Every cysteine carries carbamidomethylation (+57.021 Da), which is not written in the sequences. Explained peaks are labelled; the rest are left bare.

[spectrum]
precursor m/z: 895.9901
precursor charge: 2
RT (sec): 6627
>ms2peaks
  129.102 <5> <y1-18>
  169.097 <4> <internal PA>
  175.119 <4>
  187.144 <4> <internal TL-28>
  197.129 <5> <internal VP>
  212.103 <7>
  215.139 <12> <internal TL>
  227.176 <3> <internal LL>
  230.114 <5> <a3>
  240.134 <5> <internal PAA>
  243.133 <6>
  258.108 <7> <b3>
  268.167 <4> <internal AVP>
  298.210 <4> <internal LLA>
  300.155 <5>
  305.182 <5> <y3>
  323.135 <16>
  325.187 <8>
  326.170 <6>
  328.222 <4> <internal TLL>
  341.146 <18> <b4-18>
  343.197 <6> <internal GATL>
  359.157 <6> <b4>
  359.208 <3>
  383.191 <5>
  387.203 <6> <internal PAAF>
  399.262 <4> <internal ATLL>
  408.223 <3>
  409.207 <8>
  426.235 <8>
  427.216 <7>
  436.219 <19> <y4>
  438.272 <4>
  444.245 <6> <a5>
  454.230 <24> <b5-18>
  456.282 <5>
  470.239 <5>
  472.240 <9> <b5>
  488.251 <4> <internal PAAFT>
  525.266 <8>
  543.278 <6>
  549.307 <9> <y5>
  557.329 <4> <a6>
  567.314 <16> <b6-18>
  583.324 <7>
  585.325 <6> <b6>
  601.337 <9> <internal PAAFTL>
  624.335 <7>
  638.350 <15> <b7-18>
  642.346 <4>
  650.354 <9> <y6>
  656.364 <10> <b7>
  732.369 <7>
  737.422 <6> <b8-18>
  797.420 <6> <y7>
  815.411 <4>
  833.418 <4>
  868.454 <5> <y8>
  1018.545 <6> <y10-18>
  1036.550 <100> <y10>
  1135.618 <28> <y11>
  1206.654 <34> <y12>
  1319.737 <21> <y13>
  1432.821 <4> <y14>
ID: EGATLLAVPAAFTLMTGK
Match confidence: 99%
Not ruled out: -
Precursor mass error: +0.5 ppm; From protein: Hydrolase, carbon-nitrogen family (MXAN_2064, Q1DAN0); Location: 168-185; Measured neutral mass: 1789.966 Da

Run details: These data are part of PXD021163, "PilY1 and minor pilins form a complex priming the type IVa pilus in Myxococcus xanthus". The sample analysed here came from Myxococcus xanthus DK 1622. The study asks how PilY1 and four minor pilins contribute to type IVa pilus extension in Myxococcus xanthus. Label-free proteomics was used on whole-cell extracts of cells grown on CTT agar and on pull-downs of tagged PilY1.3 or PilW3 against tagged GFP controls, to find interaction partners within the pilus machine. Digestion was done with trypsin. Measurements were performed with Q Exactive as the instrument.